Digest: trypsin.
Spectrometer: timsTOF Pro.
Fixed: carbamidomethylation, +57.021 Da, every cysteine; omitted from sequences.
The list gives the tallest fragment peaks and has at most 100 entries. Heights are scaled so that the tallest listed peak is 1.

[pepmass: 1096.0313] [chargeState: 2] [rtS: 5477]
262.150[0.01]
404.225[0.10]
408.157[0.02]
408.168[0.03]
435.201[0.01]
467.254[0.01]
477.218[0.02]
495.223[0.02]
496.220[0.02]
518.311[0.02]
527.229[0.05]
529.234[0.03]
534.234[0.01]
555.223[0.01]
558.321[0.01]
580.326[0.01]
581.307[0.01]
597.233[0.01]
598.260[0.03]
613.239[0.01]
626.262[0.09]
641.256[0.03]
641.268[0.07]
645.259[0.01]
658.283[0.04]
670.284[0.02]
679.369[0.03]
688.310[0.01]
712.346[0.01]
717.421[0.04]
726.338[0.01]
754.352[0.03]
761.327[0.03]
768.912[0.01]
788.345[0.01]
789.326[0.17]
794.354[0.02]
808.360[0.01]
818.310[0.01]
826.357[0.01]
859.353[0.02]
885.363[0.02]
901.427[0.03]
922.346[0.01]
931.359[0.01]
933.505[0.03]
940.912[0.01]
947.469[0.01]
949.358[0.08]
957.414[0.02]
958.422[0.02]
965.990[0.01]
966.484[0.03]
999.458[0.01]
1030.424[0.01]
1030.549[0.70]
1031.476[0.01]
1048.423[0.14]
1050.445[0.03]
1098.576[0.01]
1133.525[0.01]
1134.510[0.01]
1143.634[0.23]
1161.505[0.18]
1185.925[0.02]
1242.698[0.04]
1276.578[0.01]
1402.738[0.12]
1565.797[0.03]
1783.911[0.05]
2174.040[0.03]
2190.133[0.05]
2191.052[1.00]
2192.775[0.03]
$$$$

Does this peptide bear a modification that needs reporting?
None to report.

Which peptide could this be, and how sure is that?
MEFFAYCVLPSETVLAASR
Match probability: 99%
Also possible: -

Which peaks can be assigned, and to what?
262.150: y_2 | 404.225: y_4 | 717.421: y_7 | 933.505: y_9 | 467.254: y_9^2 | 1030.549: y_10 | 1143.634: y_11 | 1242.698: y_12 | 1402.738: y_13 | 1565.797: y_14 | 1783.911: y_16 | 965.990: y_17^2 | 408.157: b_3 | 555.223: b_4 | 626.262: b_5 | 789.326: b_6 | 949.358: b_7 | 1048.423: b_8 | 1161.505: b_9 | 931.359: b_7-18 | 1030.424: b_8-18 | 527.229: a_4 | 761.327: a_6 | 2191.052: prec | 495.223: EFFA internal

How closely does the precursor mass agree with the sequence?
Theoretical m/z 1096.0318; mass error -0.4 ppm.

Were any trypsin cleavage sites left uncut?
Zero.